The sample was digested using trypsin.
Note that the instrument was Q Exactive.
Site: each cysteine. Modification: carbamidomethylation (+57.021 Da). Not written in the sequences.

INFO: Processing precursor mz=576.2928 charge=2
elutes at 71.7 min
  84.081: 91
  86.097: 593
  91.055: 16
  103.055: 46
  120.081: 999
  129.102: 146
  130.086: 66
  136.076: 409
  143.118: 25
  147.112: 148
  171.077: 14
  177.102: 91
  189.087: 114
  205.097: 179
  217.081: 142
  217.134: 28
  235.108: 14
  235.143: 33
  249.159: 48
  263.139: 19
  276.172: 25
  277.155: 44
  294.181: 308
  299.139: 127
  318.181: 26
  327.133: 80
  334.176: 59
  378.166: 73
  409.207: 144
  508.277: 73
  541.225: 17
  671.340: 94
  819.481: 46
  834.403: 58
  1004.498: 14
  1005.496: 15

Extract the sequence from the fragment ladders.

Precursor m/z 576.2928 at 2+ works out to 1150.571 Da neutral mass.

Here is the y series, read from the C-terminus and starting from water plus a proton (19.018):
y1 147.112: +128.094 = K
y2 294.181: +147.069 = F
y3 409.207: +115.026 = D
y4 508.277: +99.070 = V
y5 671.340: +163.063 = Y
y6 834.403: +163.063 = Y
Interval from the last y ion to the full peptide (MH+): 317.18 = an unassigned stretch

From a start of one proton (1.007), the b ions read from the N-terminal end:
b2 205.097: +204.090 = perhaps F + G (order unknown)
b3 318.181: +113.084 = L/I

Combined: [204.090 Da]LYYVDFK. These steps give only the mass of each gap. L stands for leucine or isoleucine, which have the same mass.

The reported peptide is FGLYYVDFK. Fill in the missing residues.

The gap of 204.090 is FG, calculated 204.090.
The peptide's calculated mass is 1150.570 Da.

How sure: 99%
Marked peaks: 147.112 -> y1 | 294.181 -> y2 | 409.207 -> y3 | 508.277 -> y4 | 671.340 -> y5 | 834.403 -> y6 | 205.097 -> b2 | 318.181 -> b3 | 129.102 -> y1-H2O | 130.086 -> y1-NH3 | 276.172 -> y2-H2O | 277.155 -> y2-NH3 | 177.102 -> a2 | 235.143 -> internal YV-CO | 263.139 -> internal YV | 299.139 -> internal YY-CO | 327.133 -> internal YY | 334.176 -> internal GLY | 378.166 -> internal YVD | 541.225 -> internal YYVD | 84.081 -> imm K-NH3 | 86.097 -> imm L/I | 120.081 -> imm F | 136.076 -> imm Y